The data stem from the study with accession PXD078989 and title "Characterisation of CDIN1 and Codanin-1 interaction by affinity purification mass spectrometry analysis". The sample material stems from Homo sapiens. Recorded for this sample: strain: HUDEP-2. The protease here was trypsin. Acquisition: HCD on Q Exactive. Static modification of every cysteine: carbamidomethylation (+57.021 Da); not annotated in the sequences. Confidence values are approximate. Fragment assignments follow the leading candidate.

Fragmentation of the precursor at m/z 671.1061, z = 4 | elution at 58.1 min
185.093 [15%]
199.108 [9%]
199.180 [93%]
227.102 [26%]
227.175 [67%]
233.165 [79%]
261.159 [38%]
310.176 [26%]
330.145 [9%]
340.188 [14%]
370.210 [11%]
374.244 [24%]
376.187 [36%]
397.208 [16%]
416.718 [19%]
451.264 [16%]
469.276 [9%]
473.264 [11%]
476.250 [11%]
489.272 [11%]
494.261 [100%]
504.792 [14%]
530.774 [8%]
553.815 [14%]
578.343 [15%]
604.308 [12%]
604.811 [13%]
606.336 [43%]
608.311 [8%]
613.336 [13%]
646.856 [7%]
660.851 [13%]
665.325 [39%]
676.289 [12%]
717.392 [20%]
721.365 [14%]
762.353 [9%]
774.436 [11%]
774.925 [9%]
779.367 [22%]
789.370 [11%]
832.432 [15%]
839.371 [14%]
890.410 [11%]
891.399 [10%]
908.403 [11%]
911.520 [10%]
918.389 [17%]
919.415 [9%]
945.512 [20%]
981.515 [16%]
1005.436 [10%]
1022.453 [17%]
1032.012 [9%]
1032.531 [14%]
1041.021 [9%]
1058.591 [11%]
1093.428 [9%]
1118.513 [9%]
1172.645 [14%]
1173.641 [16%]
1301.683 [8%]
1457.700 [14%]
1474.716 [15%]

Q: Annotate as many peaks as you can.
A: [(310.18, "y(2)"), (397.21, "y(3)"), (199.11, "y(3)²⁺"), (494.26, "y(4)"), (665.33, "y(6)"), (779.37, "y(7)"), (908.40, "y(8)"), (1022.45, "y(9)"), (1474.72, "y(13)"), (227.18, "b(2)"), (374.24, "b(3)"), (717.39, "b(13)²⁺"), (476.25, "y(4)-H2O"), (1005.44, "y(9)-NH3"), (1118.51, "y(10)-NH3"), (1457.70, "y(13)-NH3"), (1032.01, "y(19)-NH3²⁺"), (199.18, "a(2)"), (185.09, "int PS"), (227.10, "int PE"), (233.17, "int LF-CO"), (261.16, "int LF"), (340.19, "int PEI"), (370.21, "int PSGK"), (376.19, "int FLD"), (469.28, "int PSGKV"), (489.27, "int LFLD"), (606.34, "int PSGKVH")]

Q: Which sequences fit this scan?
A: ILFLDPSGKVHPEIINENGNPSYK
Certainty: 0.99